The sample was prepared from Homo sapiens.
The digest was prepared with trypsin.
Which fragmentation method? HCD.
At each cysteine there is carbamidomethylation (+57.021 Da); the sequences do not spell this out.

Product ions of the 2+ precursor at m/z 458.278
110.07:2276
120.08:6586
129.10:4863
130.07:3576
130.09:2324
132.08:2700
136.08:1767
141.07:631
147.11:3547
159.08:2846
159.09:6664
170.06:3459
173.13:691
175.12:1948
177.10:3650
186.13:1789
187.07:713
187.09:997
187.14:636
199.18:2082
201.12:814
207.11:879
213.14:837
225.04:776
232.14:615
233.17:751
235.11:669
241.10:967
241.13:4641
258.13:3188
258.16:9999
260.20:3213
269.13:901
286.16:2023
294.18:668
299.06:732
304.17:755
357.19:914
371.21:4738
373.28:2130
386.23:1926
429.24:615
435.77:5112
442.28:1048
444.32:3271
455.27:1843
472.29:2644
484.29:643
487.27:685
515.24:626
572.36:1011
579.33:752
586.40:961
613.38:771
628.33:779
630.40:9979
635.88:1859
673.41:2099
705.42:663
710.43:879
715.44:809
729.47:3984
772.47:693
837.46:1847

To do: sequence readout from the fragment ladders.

Precursor (2+) at m/z 458.278: neutral mass 914.541 Da.

The y ions, taken from the C-terminus, build up from water plus a proton (19.018):
y1 147.11: +128.09 = K
y2 260.20: +113.09 = L/I
y3 373.28: +113.08 = L/I
y4 444.32: +71.04 = A
y5 630.40: +186.08 = W
y6 729.47: +99.07 = V
Mass difference, last y ion to MH+: 186.08 = W

The peptide assignment is WVWALLK, for which the calculated mass is 914.538 Da. The ladders do not distinguish L from I.

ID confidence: very high
Fragment annotation: 258.16 -> a2; 630.40 -> y5; 159.09 -> Imm-W; 129.10 -> y1-H2O; 371.21 -> internal WAL; 729.47 -> y6; 147.11 -> y1; 444.32 -> y4; 260.20 -> y2; 130.09 -> y1-NH3; 373.28 -> y3; 286.16 -> b2; 357.19 -> internal VWA; 613.38 -> y5-NH3; 484.29 -> internal WALL